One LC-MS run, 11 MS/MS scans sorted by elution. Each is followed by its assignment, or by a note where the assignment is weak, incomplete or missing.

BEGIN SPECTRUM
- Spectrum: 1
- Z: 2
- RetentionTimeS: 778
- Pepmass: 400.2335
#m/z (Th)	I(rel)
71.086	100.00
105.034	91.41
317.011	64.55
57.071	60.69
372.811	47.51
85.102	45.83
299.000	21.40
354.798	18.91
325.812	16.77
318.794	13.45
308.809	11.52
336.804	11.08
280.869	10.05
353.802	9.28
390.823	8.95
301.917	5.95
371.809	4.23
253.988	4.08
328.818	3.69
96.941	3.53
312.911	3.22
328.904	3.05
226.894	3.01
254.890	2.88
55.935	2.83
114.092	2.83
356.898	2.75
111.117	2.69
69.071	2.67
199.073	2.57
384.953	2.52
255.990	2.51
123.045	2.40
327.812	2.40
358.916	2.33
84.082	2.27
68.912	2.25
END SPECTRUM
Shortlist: no reliable match

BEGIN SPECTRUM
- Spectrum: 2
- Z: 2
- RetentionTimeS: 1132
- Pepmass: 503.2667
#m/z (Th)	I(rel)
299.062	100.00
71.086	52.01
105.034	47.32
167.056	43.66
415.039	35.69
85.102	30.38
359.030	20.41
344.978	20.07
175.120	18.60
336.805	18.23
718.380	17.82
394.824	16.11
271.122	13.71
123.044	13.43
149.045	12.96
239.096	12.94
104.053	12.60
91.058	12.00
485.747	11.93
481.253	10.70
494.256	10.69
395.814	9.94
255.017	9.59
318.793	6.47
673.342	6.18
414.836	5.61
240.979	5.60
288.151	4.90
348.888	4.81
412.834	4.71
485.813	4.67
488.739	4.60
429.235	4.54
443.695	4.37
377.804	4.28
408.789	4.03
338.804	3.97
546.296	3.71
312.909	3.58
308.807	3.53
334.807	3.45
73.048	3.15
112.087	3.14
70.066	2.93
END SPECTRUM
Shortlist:
* MRATGGVGTR (0.75)
Explained peaks:
| m/z | ion |
|---|---|
| 175.120 | y1 |
| 546.296 | y6 |
| 718.380 | y8 |
| 288.151 | b2 |
| 673.342 | b7 |
| 429.235 | y9-NH3 2+ |
| 271.122 | b2-NH3 |
| 494.256 | prec-H2O 2+ |
| 104.053 | imm M |
| 112.087 | imm R-NH3 |

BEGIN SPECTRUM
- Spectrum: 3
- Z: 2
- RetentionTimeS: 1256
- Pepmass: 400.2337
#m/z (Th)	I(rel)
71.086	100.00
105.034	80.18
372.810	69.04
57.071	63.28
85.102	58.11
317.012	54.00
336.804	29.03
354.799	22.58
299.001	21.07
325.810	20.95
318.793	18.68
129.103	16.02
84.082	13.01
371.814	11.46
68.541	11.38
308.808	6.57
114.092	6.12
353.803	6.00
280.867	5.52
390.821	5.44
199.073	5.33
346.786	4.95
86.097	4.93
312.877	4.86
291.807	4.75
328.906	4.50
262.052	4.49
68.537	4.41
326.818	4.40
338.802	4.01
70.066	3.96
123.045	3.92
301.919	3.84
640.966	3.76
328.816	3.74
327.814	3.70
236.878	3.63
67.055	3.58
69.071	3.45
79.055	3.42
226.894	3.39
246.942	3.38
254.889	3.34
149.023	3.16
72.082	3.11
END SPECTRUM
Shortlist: unidentified

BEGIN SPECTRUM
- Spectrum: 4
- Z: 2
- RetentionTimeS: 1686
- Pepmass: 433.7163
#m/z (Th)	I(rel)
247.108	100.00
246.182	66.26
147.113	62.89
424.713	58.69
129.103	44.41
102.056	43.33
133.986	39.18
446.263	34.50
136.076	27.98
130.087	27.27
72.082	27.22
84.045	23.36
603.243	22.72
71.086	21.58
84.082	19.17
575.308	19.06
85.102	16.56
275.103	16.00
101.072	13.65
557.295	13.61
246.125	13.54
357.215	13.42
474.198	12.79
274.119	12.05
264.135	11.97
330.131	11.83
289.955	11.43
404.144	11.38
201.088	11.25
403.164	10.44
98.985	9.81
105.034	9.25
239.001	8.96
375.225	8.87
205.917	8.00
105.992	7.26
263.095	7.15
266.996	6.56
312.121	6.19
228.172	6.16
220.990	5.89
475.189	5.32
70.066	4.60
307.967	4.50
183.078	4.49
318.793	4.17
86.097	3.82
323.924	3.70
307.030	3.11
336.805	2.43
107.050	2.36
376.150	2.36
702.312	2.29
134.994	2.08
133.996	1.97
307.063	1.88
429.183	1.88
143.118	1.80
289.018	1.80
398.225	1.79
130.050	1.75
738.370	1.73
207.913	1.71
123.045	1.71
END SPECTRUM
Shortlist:
* QYEAEVK (0.99)
Modified residues: none | Intensity explained: 67% | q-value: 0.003 | Residues whose order the peaks leave open: none
Explained peaks:
| m/z | ion |
|---|---|
| 147.113 | y1 |
| 246.182 | y2 |
| 375.225 | y3 |
| 446.263 | y4 |
| 575.308 | y5 |
| 738.370 | y6 |
| 129.103 | y1-H2O |
| 130.087 | y1-NH3 |
| 228.172 | y2-H2O |
| 357.215 | y3-H2O |
| 557.295 | y5-H2O |
| 274.119 | b2-H2O |
| 275.103 | b2-NH3 |
| 403.164 | b3-H2O |
| 404.144 | b3-NH3 |
| 474.198 | b4-H2O |
| 475.189 | b4-NH3 |
| 603.243 | b5-H2O |
| 702.312 | b6-H2O |
| 101.072 | a1 |
| 264.135 | a2 |
| 424.713 | prec-H2O 2+ |
| 183.078 | internal EA-H2O |
| 201.088 | internal EA |
| 312.121 | internal EAE-H2O |
| 330.131 | internal EAE |
| 72.082 | imm V |
| 84.045 | imm E-H2O |
| 84.082 | imm K-NH3 |
| 102.056 | imm E |
| 136.076 | imm Y |

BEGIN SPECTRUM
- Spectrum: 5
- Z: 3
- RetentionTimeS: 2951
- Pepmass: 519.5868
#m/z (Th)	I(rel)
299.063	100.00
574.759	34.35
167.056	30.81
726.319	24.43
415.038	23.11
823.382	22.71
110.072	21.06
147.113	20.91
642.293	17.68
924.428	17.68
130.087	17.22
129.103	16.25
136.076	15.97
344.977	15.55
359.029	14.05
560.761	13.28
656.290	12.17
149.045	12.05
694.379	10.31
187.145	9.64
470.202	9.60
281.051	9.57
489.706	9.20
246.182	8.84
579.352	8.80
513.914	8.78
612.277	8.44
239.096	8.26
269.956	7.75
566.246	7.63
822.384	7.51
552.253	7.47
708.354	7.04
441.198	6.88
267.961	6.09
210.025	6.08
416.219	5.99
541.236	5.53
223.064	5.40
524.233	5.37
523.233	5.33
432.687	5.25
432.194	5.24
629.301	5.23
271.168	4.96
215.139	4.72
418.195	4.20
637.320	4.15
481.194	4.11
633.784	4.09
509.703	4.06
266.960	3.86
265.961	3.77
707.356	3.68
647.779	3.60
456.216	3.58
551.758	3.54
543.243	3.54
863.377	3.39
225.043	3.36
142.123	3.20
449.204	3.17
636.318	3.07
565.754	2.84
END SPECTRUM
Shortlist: no confident match

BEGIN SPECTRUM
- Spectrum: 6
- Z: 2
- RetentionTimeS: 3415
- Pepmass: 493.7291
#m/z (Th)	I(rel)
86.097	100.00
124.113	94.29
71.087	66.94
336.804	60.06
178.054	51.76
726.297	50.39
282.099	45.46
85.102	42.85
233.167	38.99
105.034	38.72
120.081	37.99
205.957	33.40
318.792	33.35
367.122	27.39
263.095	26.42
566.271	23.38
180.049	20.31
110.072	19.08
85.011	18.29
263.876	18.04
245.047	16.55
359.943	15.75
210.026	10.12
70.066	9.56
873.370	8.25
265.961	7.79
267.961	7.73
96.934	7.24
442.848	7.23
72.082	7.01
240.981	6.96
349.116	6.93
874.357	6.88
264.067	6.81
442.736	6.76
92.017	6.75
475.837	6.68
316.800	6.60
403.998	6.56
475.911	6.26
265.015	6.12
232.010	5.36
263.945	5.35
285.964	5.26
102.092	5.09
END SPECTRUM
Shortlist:
* IFC(cam)YNNR (0.70)
Explained peaks:
| m/z | ion |
|---|---|
| 566.271 | y4 |
| 726.297 | y5 |
| 873.370 | y6 |
| 233.167 | a2 |
| 86.097 | imm L/I |
| 120.081 | imm F |

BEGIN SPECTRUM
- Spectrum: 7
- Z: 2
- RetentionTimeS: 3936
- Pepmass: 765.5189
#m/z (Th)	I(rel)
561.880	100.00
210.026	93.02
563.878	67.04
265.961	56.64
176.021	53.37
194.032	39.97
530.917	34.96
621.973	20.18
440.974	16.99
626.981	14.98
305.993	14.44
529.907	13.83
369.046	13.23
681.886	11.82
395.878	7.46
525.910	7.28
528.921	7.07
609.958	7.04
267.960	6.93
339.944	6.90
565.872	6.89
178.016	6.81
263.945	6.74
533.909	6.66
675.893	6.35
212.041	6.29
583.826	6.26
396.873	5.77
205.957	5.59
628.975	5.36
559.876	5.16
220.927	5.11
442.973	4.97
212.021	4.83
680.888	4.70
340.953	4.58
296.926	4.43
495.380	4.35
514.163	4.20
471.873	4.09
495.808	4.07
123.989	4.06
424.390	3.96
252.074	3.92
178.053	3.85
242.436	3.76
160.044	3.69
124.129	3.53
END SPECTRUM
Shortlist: no reliable match

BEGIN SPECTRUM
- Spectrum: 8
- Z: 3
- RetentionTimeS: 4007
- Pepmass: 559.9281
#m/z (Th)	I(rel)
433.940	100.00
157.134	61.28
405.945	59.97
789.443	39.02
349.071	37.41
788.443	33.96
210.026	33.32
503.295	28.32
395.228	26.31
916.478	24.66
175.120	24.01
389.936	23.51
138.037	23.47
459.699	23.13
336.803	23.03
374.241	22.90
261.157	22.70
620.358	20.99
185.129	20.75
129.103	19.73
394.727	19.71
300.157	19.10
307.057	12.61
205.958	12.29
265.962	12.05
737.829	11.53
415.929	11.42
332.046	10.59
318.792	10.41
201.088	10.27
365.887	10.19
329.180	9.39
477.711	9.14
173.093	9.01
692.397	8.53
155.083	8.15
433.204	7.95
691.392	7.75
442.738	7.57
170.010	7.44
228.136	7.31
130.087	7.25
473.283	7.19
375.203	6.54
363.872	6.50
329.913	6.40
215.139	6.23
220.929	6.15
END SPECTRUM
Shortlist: no confident match

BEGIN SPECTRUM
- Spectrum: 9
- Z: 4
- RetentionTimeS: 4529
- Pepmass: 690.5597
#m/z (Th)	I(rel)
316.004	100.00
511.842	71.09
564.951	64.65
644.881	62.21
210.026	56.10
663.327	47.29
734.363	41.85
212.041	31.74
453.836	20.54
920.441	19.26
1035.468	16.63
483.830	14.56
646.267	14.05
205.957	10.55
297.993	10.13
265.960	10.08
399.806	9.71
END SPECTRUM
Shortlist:
* QASHAEGEHTSSSLNSTDWATQMQR (0.60)
Explained peaks:
| m/z | ion |
|---|---|
| 663.327 | y5 |
| 734.363 | y6 |
| 920.441 | y7 |
| 1035.468 | y8 |
| 646.267 | b13-H2O 2+ |

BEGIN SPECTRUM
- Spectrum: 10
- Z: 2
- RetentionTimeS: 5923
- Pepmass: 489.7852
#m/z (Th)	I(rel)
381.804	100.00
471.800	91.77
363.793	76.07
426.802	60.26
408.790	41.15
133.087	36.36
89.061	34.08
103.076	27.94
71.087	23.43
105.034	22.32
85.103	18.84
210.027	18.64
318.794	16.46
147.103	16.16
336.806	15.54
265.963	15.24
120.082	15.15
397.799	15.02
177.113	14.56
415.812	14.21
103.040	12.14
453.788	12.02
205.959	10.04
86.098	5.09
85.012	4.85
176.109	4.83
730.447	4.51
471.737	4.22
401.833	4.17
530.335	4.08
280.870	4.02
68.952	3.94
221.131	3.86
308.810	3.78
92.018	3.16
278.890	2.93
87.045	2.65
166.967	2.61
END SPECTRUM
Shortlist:
* FTSIELIR (0.40)
Explained peaks:
| m/z | ion |
|---|---|
| 530.335 | y4 |
| 730.447 | y6 |
| 221.131 | a2 |
| 86.098 | imm L/I |
| 120.082 | imm F |

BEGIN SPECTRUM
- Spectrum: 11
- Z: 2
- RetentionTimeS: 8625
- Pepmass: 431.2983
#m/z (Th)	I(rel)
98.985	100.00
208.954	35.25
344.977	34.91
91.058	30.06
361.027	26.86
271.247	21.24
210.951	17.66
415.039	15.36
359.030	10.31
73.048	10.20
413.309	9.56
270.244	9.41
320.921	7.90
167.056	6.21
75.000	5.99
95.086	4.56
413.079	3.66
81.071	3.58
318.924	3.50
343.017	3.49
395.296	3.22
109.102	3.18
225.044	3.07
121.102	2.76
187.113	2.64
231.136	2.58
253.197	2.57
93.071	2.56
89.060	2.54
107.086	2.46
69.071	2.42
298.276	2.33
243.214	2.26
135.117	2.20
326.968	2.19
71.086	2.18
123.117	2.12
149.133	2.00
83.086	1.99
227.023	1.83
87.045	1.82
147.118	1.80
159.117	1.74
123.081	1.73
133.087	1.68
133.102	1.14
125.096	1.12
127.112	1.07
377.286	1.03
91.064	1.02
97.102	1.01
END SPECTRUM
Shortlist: no reliable match

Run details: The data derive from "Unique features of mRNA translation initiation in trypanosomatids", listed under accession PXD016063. The study covers Leishmania tarentolae and Trypanosoma cruzi strain CL Brener. Peptides were generated by digestion with trypsin. The measurements were made on Q Exactive.